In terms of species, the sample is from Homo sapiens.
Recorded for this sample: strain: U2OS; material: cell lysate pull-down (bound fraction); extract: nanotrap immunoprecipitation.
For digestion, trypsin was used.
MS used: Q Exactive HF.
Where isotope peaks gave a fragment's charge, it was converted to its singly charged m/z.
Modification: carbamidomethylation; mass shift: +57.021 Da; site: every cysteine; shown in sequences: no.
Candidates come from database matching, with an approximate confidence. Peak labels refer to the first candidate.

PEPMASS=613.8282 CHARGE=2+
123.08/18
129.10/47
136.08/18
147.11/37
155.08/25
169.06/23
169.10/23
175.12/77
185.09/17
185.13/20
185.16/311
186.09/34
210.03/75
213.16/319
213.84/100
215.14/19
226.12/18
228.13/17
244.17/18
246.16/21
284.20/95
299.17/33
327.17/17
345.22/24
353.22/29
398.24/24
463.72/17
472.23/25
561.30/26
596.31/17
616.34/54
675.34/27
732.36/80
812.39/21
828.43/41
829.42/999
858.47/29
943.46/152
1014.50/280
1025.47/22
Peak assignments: y1+ +R 175.12, y2+ +A 246.16, y3+ +V 345.22, y5+ +SQ(+0.98) 561.30, y6+ +N 675.34, y7+ +G 732.36, y8+ +P 829.42, y9+ +N 943.46, y9++ 472.23, y10+ +A 1014.50, b2+ +VL 213.16, b3+ +A 284.20, b4+ +N 398.24, y8-NH3+ 812.39, y9-NH3++ 463.72, a2+ 185.16, int(PG) 155.08, int(LA) 185.13, int(AN) 186.09, int(LAN) 299.17
Possible peptides:
1. VLANPGNSQ(+0.98)VAR (prob. 0.95)
Chemical formula: C51H87N17O18
Precursor mass error: +0.3 ppm
Bond coverage: 9 of 11
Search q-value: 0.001
Observed mass: 1225.642 Da
Residues the ladder does not order: V1-L2, S8-Q9